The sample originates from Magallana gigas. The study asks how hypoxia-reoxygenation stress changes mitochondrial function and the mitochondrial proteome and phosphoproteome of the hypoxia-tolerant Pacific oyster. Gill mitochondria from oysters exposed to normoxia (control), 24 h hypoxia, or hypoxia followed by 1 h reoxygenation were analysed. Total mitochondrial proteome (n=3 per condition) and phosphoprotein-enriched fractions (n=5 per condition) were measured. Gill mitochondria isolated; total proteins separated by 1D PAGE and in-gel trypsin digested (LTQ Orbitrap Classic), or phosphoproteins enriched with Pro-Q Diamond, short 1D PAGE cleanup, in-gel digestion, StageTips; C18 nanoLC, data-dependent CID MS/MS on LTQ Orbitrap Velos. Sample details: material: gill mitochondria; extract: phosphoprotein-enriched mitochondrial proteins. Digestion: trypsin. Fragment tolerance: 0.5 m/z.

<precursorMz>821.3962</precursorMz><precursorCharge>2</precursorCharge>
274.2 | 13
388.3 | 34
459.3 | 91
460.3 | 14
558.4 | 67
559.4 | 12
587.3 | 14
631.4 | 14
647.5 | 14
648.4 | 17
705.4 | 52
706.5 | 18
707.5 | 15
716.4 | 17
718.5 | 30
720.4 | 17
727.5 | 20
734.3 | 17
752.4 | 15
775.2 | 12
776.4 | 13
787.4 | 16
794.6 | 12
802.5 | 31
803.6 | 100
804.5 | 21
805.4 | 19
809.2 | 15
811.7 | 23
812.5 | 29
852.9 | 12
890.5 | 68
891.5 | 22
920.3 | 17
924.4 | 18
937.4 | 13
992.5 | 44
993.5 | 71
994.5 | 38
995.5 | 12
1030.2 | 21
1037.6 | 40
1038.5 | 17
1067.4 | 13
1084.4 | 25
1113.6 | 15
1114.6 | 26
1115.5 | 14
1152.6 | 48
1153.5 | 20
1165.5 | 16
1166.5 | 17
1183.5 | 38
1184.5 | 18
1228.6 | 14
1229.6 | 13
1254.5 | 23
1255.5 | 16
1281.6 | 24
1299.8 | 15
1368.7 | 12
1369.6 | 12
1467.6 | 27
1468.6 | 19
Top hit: TSTAEDFANFVANVR 0.99
Modified residues: none
Molecular formula: C71H108N20O25
Calculated mass: 1640.7794 Da
Precursor error: -1.0 ppm
Share of listed intensity explained: 58%
Backbone bonds with an ion: 11 of 14
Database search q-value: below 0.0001
Residues whose order the peaks leave open: T1-S2, T3-A4, A8-N9
Peak labels:
ion	m/z
y(2)	274.2
y(3)	388.3
y(4)	459.3
y(5)	558.4
y(6)	705.4
y(8)	890.5
y(9)	1037.6
y(10)	1152.6
y(11)	1281.6
y(13)^2	727.5
b(7)	752.4
b(9)	937.4
b(10)	1084.4
b(11)	1183.5
b(12)	1254.5
b(13)	1368.7
b(14)	1467.6
y(13)-18^2	718.5
b(6)-18	587.3
b(7)-18	734.3
b(9)-17	920.3
b(10)-17	1067.4
b(11)-18	1165.5
b(11)-17	1166.5
precursor-18^2	812.5
y(4) isotope	460.3
y(5) isotope	559.4
y(6) isotope	706.5
y(8) isotope	891.5
y(9) isotope	1038.5
y(10) isotope	1153.5
b(11) isotope	1184.5
b(12) isotope	1255.5
b(13) isotope	1369.6
b(14) isotope	1468.6